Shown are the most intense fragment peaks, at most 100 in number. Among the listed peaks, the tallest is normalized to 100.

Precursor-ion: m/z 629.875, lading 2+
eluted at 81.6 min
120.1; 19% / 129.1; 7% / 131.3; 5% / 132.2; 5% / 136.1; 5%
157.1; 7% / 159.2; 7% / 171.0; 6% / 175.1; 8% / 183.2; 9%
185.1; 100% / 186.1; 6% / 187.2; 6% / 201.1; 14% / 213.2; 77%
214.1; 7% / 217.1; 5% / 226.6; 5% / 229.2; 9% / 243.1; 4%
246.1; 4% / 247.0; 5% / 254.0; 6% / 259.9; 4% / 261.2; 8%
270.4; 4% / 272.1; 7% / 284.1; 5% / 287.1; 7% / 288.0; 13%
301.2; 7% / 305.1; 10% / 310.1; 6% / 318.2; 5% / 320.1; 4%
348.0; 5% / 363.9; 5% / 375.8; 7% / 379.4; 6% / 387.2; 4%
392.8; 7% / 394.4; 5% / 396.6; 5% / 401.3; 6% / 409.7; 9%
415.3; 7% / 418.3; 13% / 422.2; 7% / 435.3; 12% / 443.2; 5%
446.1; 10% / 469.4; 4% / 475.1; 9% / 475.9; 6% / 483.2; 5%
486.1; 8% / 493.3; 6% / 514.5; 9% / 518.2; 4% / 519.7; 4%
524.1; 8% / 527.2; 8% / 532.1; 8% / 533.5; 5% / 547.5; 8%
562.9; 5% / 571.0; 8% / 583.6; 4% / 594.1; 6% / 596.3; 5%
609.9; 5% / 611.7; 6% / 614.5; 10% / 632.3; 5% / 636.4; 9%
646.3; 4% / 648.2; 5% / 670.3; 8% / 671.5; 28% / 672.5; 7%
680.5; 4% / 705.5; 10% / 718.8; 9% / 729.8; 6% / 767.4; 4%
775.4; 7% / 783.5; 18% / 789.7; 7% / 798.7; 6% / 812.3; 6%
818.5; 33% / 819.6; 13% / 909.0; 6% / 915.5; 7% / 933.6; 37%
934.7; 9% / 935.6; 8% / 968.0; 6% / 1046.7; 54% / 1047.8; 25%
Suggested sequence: LVIDFGPVIGTK
ID confidence: confident, 99%
Chemical formula: C60H99N13O16
Theoretical neutral mass: 1257.7333 Da
Share of listed intensity explained: 45%
Cleavages seen: 7 of 11
Interpreted peaks:
* 305.1 = y_3
* 418.3 = y_4
* 614.5 = y_6
* 671.5 = y_7
* 818.5 = y_8
* 933.6 = y_9
* 1046.7 = y_10
* 213.2 = b_2
* 129.1 = y_1-H2O
* 915.5 = y_9-H2O
* 185.1 = a_2
* 120.1 = immonium F
* 672.5 = y_7 isotope
* 819.6 = y_8 isotope
* 934.7 = y_9 isotope
* 1047.8 = y_10 isotope

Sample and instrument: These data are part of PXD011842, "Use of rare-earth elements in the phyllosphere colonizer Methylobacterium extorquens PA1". The specimen is from Methylorubrum extorquens PA1. The proteins had been digested by trypsin. MS2 spectra: HCD, acquired on Orbitrap Fusion. Low-resolution MS/MS; allow 0.5 m/z on fragment masses.